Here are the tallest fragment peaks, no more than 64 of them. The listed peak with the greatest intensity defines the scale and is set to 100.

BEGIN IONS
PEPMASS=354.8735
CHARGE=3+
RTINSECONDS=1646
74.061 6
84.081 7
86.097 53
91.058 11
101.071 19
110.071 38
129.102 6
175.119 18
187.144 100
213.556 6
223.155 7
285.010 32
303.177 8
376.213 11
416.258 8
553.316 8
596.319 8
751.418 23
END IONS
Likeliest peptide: TLPPTHIAGR
Probability correct: 0.99
PTMs: none; Precursor mass error: +0.5 ppm; Share of listed intensity explained: 74%; Backbone bonds with an ion: 5 of 9; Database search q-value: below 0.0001; Measured neutral mass: 1061.599 Da; Stretches of unproven order: T1-P3, P4-T5, A8-G9
Labelled peaks: 175.119 is y1; 303.177 is y3; 416.258 is y4; 553.316 is y5; 751.418 is y7; 376.213 is y7²⁺; 74.061 is a1; 187.144 is a2; 86.097 is imm(L/I); 110.071 is imm(H)

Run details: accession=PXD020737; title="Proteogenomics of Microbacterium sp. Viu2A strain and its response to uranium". Taxonomy: Microbacterium sp. Recorded for this sample: strain: Viu2A. Proteins were subjected to digestion with trypsin. Recorded on Q Exactive HF.